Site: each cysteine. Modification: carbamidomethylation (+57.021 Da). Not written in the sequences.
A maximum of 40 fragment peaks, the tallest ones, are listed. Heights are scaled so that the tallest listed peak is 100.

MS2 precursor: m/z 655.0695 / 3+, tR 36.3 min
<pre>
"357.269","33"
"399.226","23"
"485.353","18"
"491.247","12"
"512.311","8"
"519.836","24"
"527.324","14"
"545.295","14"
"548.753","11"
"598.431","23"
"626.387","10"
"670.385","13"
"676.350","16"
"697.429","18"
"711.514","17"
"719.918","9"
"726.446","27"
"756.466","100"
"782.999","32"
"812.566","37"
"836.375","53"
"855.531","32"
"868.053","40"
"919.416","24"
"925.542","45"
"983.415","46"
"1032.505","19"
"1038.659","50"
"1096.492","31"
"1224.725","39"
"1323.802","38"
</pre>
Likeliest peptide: DLAVLKVDAPETLLKPIK
Conf.: 99%
Mods: none
Calculated monoisotopic mass: 1962.1765 Da
Precursor error: +5.2 ppm
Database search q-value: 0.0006
Measured neutral mass: 1962.187 Da
Order taken from the database: D1-L2, A3-V4, D8-A9, P10-E11, K15-K18
Identified fragments: y4+ at 485.353, y5+ +L at 598.431, y6+ +L at 711.514, y7+ +T at 812.566, y9+ +PE at 1038.659, y9++ at 519.836, y11+ +DA at 1224.725, y12+ +V at 1323.802, y13++ +K at 726.446, y14++ +L at 782.999, y16++ +AV at 868.053, b4+ at 399.226, b5+ +L at 512.311, b9+ at 925.542

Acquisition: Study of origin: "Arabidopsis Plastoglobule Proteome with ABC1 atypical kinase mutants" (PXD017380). Taxonomy: Arabidopsis thaliana. The sample: strain: Col-0; time: 2.5 weeks growth; medium: soil, 16 hour photoperiod. The proteins were cleaved with trypsin. Spectra were acquired on Q Exactive.